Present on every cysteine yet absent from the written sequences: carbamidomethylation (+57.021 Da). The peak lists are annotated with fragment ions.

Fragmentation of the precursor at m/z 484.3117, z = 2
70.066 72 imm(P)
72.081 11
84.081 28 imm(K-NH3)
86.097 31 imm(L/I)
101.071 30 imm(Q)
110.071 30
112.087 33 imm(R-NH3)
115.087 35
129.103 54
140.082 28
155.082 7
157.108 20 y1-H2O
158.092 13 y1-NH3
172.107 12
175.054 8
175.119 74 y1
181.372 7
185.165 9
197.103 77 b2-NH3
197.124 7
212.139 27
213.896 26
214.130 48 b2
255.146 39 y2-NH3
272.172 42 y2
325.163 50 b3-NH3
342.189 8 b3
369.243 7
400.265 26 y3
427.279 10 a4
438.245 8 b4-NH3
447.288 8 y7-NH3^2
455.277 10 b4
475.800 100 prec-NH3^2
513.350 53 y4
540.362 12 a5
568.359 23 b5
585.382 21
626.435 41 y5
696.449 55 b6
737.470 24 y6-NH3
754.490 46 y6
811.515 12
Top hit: GRQIIKPR (prob. 99%)
Modified residues: none
Theoretical neutral mass: 966.6087 Da
Matched intensity: 77%
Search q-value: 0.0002
Observed mass: 966.609 Da
Order not shown by the fragments: G1-R2

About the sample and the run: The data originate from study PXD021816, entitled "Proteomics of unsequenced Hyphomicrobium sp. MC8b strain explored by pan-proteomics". This one is from Hyphomicrobium sp. MC8b. Sample conditions: strain: MC8b; material: cells; medium: mineral minimal medium; time: exponential phase; genome: PRJEB40967. Cleavage enzyme: trypsin. Measured on Q Exactive HF.